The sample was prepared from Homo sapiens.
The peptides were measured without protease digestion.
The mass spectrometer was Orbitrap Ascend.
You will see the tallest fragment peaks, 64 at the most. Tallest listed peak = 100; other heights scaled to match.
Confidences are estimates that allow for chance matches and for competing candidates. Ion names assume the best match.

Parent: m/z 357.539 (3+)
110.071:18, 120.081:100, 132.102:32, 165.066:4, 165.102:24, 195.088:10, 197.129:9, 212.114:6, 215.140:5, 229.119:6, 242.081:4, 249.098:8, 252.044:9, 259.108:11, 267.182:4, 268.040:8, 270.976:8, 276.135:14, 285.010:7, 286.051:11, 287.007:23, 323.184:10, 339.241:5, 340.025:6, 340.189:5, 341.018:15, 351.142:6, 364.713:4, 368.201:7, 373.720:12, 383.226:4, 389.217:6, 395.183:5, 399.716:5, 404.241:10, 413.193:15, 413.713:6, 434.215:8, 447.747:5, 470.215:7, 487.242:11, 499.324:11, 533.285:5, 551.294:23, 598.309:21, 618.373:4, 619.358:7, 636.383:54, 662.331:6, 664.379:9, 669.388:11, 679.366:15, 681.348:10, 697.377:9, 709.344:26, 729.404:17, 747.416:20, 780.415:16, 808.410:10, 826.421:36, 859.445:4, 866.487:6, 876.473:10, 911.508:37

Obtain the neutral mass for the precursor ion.
The value is 1069.595 Da, the product of (m/z − 1.00728) and 3.

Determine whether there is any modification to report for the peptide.
No reportable modification.

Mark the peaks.
132.102 = y1; 276.135 = b2; 413.193 = b3; 470.215 = b4; 598.309 = b5; 697.377 = b6; 826.421 = b7; 413.713 = b7^2; 259.108 = b2-17; 395.183 = b3-18; 679.366 = b6-18; 340.189 = b6-18^2; 808.410 = b7-18; 669.388 = a6; 323.184 = internal HGK; 110.071 = imm H; 120.081 = imm F

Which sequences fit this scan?
* FQHGKVEII	0.99

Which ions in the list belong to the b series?
b2, b3, b4, b5, b6 and b7.

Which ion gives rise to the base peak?
m/z 120.081 is labelled imm F, which refers to the immonium ion of phenylalanine.

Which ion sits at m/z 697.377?
The m/z 697.377 peak is b6, meaning the first 6 residues (FQHGKV), charge 1+.

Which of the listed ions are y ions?
y1.